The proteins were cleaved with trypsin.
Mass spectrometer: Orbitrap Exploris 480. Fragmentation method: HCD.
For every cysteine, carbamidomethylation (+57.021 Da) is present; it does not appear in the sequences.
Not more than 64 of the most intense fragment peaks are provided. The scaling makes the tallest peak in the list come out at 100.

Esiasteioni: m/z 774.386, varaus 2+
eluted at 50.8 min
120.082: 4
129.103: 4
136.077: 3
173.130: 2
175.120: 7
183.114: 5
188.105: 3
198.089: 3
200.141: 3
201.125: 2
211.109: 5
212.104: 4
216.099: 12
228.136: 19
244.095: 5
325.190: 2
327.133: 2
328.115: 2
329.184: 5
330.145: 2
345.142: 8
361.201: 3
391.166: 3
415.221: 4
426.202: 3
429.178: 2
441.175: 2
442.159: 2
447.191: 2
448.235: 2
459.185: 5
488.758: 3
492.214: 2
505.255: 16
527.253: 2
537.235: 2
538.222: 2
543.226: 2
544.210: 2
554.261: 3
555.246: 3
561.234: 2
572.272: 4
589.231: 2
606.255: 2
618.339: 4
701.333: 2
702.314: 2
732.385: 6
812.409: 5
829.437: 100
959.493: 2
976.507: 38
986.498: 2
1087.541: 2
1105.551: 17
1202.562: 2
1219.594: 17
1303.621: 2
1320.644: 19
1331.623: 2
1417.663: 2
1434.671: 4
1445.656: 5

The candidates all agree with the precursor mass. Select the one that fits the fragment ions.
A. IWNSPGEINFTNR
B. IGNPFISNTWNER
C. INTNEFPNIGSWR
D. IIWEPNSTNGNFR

Answer: C
Counting the matched b and y ions gives 2 for A, 2 for B, 16 for C and 2 for D.

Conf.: 99%
Identified fragments:
- 175.120: y1+
- 361.201: y2+
- 448.235: y3+
- 505.255: y4+
- 618.339: y5+
- 732.385: y6+
- 829.437: y7+
- 415.221: y7++
- 976.507: y8+
- 488.758: y8++
- 1105.551: y9+
- 1219.594: y10+
- 1320.644: y11+
- 228.136: b2+
- 329.184: b3+
- 572.272: b5+
- 812.409: y7-NH3+
- 1087.541: y9-H2O+
- 1202.562: y10-NH3+
- 1303.621: y11-NH3+
- 1417.663: y12-NH3+
- 211.109: b2-NH3+
- 426.202: b4-NH3+
- 554.261: b5-H2O+
- 555.246: b5-NH3+
- 701.333: b6-H2O+
- 702.314: b6-NH3+
- 200.141: a2+
- 188.105: internal-NT-CO
- 198.089: internal-NT-H2O
- 212.104: internal-PN
- 216.099: internal-NT
- 244.095: internal-NE
- 325.190: internal-PNI
- 327.133: internal-TNE-H2O
- 330.145: internal-NTN
- 345.142: internal-TNE
- 391.166: internal-NEF
- 459.185: internal-NTNE
- 492.214: internal-TNEF
- 120.082: imm. F